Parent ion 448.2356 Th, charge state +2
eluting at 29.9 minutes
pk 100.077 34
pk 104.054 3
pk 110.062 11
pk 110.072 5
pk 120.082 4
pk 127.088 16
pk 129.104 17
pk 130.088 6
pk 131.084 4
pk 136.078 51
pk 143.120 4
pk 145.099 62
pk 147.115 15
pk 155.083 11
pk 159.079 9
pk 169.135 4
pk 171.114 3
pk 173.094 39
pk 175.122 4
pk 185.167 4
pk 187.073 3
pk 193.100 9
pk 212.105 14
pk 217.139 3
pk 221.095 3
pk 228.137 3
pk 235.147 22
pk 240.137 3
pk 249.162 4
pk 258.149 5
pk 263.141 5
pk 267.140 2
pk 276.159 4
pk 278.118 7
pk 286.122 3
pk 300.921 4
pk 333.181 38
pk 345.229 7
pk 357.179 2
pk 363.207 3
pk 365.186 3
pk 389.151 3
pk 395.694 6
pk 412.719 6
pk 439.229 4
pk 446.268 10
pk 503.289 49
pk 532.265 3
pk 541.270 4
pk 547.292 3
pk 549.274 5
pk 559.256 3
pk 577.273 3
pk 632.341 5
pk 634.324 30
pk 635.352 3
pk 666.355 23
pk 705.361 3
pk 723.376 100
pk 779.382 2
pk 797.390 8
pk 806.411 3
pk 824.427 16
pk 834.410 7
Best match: ATGYGIGEK
Chance of being right: 0.99
Other candidates: none in contention
Mods: none
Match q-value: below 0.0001
Precursor neutral mass: 894.457 Da
Order not fixed by the main ion series: none
Ions assigned:
y1-H2O: 129.104
y1-NH3: 130.088
int. TG-CO: 131.084
imm(Y): 136.078
int. GI-CO: 143.120
a2: 145.099
y1: 147.115
b2-H2O: 155.083
int. TG: 159.079
int. GI: 171.114
b2: 173.094
int. GE: 187.073
int. GY-CO: 193.100
b3-H2O: 212.105
int. GY: 221.095
int. GIG: 228.137
y2-H2O: 258.149
y2: 276.159
int. GYG: 278.118
y3: 333.181
int. GIGE: 357.179
y8^2+: 412.719
prec-H2O^2+: 439.229
y4: 446.268
y5: 503.289
y6: 666.355
y7-H2O: 705.361
y7: 723.376
y8-H2O: 806.411
y8: 824.427
Looks chimeric with: VYSSDLGR, charge 2, m/z 448.73; its peaks: y1 175.122, b2 263.141, y3 345.229, y5 547.292, y6 634.324, y7 797.390

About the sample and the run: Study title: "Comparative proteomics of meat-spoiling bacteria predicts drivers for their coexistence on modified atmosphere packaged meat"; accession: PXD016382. Experimental condition: material: bacterial cells; medium: meat simulation medium; time: exponential growth phase. Protein digestion was performed with trypsin. Recorded with HCD fragmentation (instrument: Q Exactive HF-X).